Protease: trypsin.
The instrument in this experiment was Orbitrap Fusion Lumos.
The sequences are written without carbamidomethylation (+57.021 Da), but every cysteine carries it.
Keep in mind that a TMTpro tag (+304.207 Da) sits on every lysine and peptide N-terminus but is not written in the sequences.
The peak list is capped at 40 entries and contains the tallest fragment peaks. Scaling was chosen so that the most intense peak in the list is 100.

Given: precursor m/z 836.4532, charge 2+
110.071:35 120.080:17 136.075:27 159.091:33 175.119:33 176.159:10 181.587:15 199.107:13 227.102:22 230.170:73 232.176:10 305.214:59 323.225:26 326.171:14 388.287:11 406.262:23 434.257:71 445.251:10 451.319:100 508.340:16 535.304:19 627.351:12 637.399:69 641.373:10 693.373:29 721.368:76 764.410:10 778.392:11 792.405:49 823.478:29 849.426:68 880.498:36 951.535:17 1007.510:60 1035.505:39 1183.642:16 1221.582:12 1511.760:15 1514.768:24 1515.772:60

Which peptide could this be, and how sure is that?
ETGEAGWWK - 99%

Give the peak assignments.
451.319 = y1, 637.399 = y2, 823.478 = y3, 880.498 = y4, 951.535 = y5, 434.257 = b1, 535.304 = b2, 721.368 = b4, 792.405 = b5, 849.426 = b6, 1035.505 = b7, 1221.582 = b8, 406.262 = a1, 693.373 = a4, 764.410 = a5, 1007.510 = a7, 159.091 = immonium W, 305.214 = intact tag

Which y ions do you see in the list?
y1, y2, y3, y4 and y5.

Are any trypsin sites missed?
No.

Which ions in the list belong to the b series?
b1, b2, b4, b5, b6, b7 and b8.

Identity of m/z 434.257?
m/z 434.257 is assigned as b1, that is, the first residue (E), charge 1+.